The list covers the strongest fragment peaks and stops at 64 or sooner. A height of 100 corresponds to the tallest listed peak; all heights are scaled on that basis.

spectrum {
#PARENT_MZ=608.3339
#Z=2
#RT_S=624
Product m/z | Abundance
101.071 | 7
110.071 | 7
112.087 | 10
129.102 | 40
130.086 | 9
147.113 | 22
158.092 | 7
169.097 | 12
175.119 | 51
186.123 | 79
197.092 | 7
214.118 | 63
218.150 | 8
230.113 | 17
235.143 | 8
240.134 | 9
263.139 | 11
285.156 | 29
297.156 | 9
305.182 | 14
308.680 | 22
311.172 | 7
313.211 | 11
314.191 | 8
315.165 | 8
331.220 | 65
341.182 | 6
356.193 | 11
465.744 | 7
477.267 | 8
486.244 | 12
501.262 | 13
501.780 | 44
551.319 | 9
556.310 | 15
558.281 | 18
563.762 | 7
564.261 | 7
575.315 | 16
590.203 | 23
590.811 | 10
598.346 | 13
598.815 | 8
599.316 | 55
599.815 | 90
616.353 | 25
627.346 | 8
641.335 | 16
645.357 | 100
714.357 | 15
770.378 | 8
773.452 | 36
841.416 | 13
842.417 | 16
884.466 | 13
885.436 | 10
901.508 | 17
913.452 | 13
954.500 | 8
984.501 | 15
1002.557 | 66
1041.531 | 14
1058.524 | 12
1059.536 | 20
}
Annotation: 110.071: imm(H); 112.087: imm(R-17); 158.092: y1-17; 175.119: y1; 235.143: a2; 263.139: b2; 313.211: y2-18; 314.191: y2-17; 331.220: y2; 477.267: y8(2+); 599.815: p-17(2+)
Best hit: YVVLGHSERR - 90%
Chemical formula: C53H86N18O15 | Precursor mass error: +1.0 ppm | Intensity explained: 21% | Cleavages seen: 3 of 9 | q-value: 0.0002 | Source protein: Triosephosphate isomerase (tpiA, B2UP29) | Protein positions: 93-102 | Observed mass: 1214.653 Da

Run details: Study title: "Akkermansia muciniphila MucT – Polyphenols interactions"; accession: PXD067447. Sample origin: Akkermansia muciniphila ATCC BAA-835. Enzyme: trypsin. How were the spectra acquired? On Orbitrap Exploris 480, using HCD.